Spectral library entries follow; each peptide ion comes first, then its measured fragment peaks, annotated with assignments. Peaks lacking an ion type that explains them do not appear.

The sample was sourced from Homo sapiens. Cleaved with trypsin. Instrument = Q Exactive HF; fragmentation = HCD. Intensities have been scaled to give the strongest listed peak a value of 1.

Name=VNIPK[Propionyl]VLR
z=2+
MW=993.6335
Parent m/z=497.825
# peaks
70.066[0.07] "immonium P",
72.082[0.42] "immonium V",
86.097[0.20] "immonium L/I",
112.088[0.01] "immonium R-NH3",
158.094[0.01] "y1-NH3",
175.120[0.09] "y1",
186.125[0.05] "a2",
197.093[0.12] "b2-NH3",
200.140[0.05] "internal NI-CO",
214.119[0.78] "b2",
228.135[0.01] "internal NI",
282.182[0.08] "internal PK[Propionyl]",
288.205[0.03] "y2",
327.205[0.03] "b3",
334.727[0.30] "y5++",
381.253[0.03] "internal PK[Propionyl]V",
387.274[0.03] "y3",
391.271[0.03] "y6++",
494.339[0.01] "internal IPK[Propionyl]V",
571.390[0.05] "y4",
651.431[0.03] "y5-NH3",
668.448[1.00] "y5",
781.532[0.17] "y6",
895.583[0.07] "y7"
Confidence: 90%